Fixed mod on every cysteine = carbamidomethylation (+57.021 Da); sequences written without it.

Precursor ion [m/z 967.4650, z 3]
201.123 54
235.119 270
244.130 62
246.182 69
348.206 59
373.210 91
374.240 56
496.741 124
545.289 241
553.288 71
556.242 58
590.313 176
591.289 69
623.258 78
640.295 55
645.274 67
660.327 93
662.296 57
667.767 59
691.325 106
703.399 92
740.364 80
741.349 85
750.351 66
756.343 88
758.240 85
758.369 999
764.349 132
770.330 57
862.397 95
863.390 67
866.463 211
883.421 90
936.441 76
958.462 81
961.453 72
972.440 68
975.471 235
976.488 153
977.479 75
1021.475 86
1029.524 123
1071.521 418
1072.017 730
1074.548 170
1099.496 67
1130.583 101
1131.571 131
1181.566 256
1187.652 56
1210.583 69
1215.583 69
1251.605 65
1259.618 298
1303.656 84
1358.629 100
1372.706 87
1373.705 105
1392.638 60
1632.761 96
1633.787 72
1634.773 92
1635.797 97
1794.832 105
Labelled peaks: y2 +VK = 246.182 | y3 +Q = 374.240 | y5 +SE = 590.313 | y6 +L = 703.399 | y7 +Y = 866.463 | y8 +Y = 1029.524 | y9 +T = 1130.583 | y10 +E = 1259.618 | y11 +I = 1372.706 | y14 +CDF = 1794.832 | y17(2+) +PHL = 1071.521 | b7 = 758.369 | b9(2+) +PH = 496.741 | b10(2+) +L = 553.288 | b13(2+) +CDF = 764.349 | b7-H2O = 740.364 | b7-NH3 = 741.349 | p-NH3(3+) = 961.453 | int LS = 201.123 | int PH = 235.119 | int DK = 244.130 | int PHL = 348.206 | int PHLCD = 623.258 | int PHLCDF = 770.330 | y17(2+) 13C = 1072.017 | y11 13C = 1373.705
Best hit: LATDKNDPHLCDFIETYYLSEQVK picked at isotope +1 (0.80)
Measured neutral mass: 2899.373 Da (M+1 peak)

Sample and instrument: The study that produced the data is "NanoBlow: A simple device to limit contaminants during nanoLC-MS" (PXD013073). Taxon: Mus musculus. The sample: material: brain tryptic digest; dose: 100 ng peptide injected. The proteins underwent trypsin digestion. Precursors were fragmented using HCD; instrument: Q Exactive.